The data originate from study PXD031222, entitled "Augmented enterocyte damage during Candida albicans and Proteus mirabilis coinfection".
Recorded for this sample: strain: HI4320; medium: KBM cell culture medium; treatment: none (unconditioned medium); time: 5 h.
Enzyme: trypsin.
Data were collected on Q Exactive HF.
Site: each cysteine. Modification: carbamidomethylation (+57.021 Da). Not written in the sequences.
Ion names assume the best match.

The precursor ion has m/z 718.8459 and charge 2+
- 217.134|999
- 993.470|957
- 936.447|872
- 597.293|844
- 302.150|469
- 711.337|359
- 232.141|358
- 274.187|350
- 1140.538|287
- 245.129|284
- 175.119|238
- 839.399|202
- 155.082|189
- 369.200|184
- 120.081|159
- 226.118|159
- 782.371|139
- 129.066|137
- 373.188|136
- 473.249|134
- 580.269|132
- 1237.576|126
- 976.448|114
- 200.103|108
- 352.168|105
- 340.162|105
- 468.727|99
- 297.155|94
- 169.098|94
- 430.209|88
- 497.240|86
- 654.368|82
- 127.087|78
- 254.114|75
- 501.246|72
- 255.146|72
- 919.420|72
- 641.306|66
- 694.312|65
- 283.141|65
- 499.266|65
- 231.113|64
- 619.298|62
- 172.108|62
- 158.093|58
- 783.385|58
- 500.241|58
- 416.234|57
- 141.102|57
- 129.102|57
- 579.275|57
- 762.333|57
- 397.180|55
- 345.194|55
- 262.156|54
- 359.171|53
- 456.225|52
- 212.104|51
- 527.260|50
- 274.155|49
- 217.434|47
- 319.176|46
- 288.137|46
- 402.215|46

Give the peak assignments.
ion	m/z
internal PF-CO	217.134
y10	993.470
y9	936.447
y5	597.293
internal PFG	302.150
y6	711.337
y2	232.141
y11	1140.538
internal PF	245.129
y1	175.119
y8	839.399
internal GP	155.082
y3	369.200
immonium F	120.081
internal GAP	226.118
y7	782.371
b2	129.066
internal GAPF	373.188
a6	473.249
y5-NH3	580.269
y10-NH3	976.448
b3	200.103
internal PGAN	340.162
y9 2+	468.727
b4	297.155
internal AP	169.098
y10 2+	497.240
internal GP-CO	127.087
b6	501.246
y9-NH3	919.420
y6-NH3	694.312
internal ANP	283.141
y12 2+	619.298
a3	172.108
y1-NH3	158.093
y4	500.241
internal AP-CO	141.102
internal FGPG	359.171
internal PFGPG	456.225
internal NP	212.104
internal PFGPGA	527.260

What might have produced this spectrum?
AGAPFGPGANPMHGR [99%]